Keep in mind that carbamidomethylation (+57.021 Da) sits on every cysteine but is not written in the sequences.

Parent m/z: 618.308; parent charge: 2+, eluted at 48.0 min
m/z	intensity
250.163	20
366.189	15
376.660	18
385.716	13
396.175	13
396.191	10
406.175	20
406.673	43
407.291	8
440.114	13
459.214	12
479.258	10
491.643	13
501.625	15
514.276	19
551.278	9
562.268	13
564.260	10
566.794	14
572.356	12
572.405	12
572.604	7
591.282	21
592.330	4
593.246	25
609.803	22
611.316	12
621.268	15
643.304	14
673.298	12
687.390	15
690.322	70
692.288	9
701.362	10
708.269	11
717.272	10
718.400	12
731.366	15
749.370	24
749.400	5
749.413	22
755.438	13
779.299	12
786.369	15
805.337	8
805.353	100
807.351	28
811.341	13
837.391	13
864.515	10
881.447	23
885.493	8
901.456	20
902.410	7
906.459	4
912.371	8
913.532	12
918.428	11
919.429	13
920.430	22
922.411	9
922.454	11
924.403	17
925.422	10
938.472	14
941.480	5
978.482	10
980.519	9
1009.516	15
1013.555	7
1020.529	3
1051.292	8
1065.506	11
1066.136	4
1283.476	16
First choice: GLFLDGASWNR (prob. 99%)
Mods: none
Share of listed intensity explained: 21%
Bond coverage: 5 of 10
Order taken from the database: G1-L2, G6-A7, S8-R11
What each peak is:
y(4)	562.268
y(6)	690.322
y(7)	805.353
y(8)	918.428
y(9)	1065.506
y(6)-NH3	673.298
precursor-NH3++	609.803

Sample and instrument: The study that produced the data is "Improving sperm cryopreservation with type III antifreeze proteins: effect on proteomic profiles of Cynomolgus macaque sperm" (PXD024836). Sample conditions: organism: Macaca fascicularis; material: sperm. The protease used was trypsin. The measurements were made on timsTOF Pro.